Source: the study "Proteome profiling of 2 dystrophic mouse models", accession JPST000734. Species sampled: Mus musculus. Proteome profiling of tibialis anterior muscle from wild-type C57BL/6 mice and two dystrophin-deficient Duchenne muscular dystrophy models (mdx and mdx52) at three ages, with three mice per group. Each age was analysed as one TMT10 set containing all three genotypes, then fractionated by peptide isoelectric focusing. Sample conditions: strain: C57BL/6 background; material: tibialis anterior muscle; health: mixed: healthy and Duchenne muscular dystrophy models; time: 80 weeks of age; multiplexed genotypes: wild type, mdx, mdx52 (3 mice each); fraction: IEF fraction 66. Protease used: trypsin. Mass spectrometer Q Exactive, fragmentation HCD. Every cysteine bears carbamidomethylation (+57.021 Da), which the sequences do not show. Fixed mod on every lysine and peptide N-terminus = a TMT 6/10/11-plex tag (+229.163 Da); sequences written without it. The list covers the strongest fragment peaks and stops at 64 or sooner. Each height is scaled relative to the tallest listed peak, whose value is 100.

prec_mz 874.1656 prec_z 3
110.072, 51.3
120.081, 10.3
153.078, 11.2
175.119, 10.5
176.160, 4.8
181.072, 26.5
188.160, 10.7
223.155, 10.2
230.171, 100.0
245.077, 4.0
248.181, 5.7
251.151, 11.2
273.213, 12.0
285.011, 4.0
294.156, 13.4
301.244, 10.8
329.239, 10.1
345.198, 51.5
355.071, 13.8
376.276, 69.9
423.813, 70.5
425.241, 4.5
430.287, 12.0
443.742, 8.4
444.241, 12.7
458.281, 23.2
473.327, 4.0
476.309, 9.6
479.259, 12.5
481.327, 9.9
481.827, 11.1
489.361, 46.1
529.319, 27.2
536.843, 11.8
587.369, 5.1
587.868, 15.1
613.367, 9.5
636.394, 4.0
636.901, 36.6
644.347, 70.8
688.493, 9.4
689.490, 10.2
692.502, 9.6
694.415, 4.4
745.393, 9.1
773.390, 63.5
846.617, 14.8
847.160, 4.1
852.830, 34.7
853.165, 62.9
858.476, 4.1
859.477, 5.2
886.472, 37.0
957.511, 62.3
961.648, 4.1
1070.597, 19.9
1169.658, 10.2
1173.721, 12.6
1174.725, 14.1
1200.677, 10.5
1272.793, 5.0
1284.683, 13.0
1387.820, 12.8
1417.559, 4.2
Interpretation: DLADELALVDVM[+15.9949]EDKLK 99%
Mods: oxidation on M12
Elemental formula: C107[13C]12H201N22[15N]3O37S
Bonds covered: 14 of 16
Protein: L-lactate dehydrogenase A chain (Ldha, P06151)
Species: Mus musculus
Observed mass: 2619.475 Da
Order taken from the database: V11-E13
Peaks accounted for:
* 230.17 = intact tag
* 245.08 = internal-DE
* 345.20 = b1+
* 376.28 = y1+
* 423.81 = y3++
* 430.29 = a2+
* 458.28 = b2+
* 481.33 = y4++
* 481.83 = y4++ isotope
* 489.36 = y2+
* 529.32 = b3+
* 536.84 = y5-H2O++
* 644.35 = b4+
* 745.39 = a5+
* 773.39 = b5+
* 846.62 = y3+
* 852.83 = parent-CH4SO+++
* 853.17 = parent-CH4SO+++ isotope
* 858.48 = a6+
* 886.47 = b6+
* 957.51 = b7+
* 961.65 = y4+
* 1070.60 = b8+
* 1169.66 = b9+
* 1173.72 = y6-CH4SO+
* 1174.73 = y6-CH4SO+ isotope
* 1272.79 = y7-CH4SO+
* 1284.68 = b10+
* 1387.82 = y8-CH4SO+